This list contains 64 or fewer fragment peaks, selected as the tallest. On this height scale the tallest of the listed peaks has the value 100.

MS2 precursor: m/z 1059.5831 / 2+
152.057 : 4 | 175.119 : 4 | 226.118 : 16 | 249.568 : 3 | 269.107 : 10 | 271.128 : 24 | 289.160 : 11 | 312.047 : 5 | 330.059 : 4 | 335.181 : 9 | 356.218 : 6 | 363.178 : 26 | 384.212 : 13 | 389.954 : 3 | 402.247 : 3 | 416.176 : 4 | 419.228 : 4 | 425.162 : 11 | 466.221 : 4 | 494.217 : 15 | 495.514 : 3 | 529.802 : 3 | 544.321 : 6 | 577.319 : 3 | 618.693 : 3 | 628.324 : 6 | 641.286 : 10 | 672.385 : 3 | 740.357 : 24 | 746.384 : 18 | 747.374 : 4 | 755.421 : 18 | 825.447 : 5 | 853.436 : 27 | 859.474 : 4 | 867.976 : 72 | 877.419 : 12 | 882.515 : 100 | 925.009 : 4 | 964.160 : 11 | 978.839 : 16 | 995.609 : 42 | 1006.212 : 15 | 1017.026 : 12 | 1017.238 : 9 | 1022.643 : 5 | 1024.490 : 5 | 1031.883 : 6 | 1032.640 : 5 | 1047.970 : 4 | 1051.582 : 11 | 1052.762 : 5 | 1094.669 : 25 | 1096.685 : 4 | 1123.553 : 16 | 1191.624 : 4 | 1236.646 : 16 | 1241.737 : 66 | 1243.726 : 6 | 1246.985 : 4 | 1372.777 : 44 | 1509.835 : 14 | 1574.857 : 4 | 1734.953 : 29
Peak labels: y1 +R = 175.119, y3 +GG = 289.160, y4 +I = 402.247, y6 +AA = 544.321, y7 +Q = 672.385, y9 +PI = 882.515, y10 +I = 995.609, y11 +V = 1094.669, y12 +F = 1241.737, y13 +M = 1372.777, y14 +H = 1509.835, y14++ = 755.421, y16 +PQ = 1734.953, y16++ = 867.976, b2 +[Formyl]-EL = 271.128, b3 +I = 384.212, b6 +PQH = 746.384, b7 +M = 877.419, b8 +F = 1024.490, b9 +V = 1123.553, b10 +I = 1236.646, b13 +PIQ = 1574.857, y16-NH3++ = 859.474, a3 = 356.218, int. PQ = 226.118, int. HM = 269.107, int. PQH = 363.178, int. HMF = 416.176, int. PQHM = 494.217, int. PQHMF = 641.286, int. PQHMFV = 740.357
Proposed sequence: [Formyl]-ELIPQHMFVIPIQAAIGGR
Probability: 80%
Alternative assignments: none close
Precursor neutral mass: 2117.152 Da

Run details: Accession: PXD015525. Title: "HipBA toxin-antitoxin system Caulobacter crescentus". The sample derives from Caulobacter vibrioides NA1000. The study examines three hipBA toxin-antitoxin modules in Caulobacter crescentus and their role in antibiotic persistence and phosphorylation of aminoacyl-tRNA synthetases. These runs are an initial phosphoproteome of unstressed wild-type NA1000 in exponential growth, analysed as strong cation exchange fractions enriched for phosphopeptides. Experimental condition: strain: NA1000; material: cells; genotype: wild type; time: exponential phase; medium: PYE; extract: SCX fraction, IMAC phosphopeptide enrichment. The proteins underwent trypsin digestion. Instrument and fragmentation method: Q Exactive, HCD.